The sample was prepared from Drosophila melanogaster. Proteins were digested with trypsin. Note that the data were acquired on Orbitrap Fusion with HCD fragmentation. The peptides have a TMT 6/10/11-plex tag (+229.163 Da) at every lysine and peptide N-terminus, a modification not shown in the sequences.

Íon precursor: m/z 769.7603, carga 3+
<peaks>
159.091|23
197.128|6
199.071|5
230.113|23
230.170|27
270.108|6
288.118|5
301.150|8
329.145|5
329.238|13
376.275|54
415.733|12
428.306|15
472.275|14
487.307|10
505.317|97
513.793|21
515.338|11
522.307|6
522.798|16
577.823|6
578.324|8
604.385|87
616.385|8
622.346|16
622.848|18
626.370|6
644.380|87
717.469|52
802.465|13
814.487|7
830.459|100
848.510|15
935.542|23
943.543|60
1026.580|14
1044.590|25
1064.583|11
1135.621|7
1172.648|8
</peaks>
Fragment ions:
830.46 → b5
505.32 → y2
604.39 → y3
644.38 → b4
943.54 → b6
376.28 → y1
717.47 → y4
230.17 → whole tag
1044.59 → b7
230.11 → internal TQ
935.54 → y6
159.09 → imm W
428.31 → b2
848.51 → y5
1026.58 → b7-H2O
329.24 → b1
802.47 → a5
1064.58 → y7
515.34 → b3
487.31 → y2-H2O
1172.65 → b8
616.39 → a4
301.15 → internal TQA
1135.62 → y8
270.11 → internal AES-H2O
626.37 → b4-H2O
288.12 → internal AES
329.15 → internal QAE
Putative peptide: VVSEWLTQAESMLVEK - 0.99
Modified residues: only the fixed ones; Chemical formula: C98[13C]8H173N21[15N]2O31S; Monoisotopic mass: 2306.2598 Da; Intensity explained: 86%; Bond coverage: 15 of 15; Species: Drosophila melanogaster; Neutral mass: 2306.259 Da; Residues the ladder does not order: none